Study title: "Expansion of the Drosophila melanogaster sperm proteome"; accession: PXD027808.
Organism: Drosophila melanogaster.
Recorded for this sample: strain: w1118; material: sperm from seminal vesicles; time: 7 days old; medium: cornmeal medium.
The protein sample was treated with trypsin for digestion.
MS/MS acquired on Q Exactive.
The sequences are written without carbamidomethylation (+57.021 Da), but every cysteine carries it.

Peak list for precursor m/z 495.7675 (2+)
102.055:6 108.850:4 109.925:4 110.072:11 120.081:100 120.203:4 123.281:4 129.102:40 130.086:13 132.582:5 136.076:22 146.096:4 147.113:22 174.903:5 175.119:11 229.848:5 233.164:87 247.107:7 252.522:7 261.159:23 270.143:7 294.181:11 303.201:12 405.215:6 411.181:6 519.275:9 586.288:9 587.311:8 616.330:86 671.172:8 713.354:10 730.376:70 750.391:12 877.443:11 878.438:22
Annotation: 147.113 y1 +K, 303.201 y3 +GV, 519.275 y5 +SE, 616.330 y6 +P, 730.376 y7 +N, 877.443 y8 +F, 261.159 b2 +LF, 129.102 y1-H2O, 130.086 y1-NH3, 713.354 y7-NH3, 233.164 a2, 102.055 immonium E, 120.081 immonium F
Top hit: LFNPSEGVK - 99%
Share of listed intensity explained: 73% | Source protein: Sodium/calcium exchanger Calx (Calx, Q9VDG5) | Position in protein: 529-537 | Species: Drosophila melanogaster | Precursor neutral mass: 989.520 Da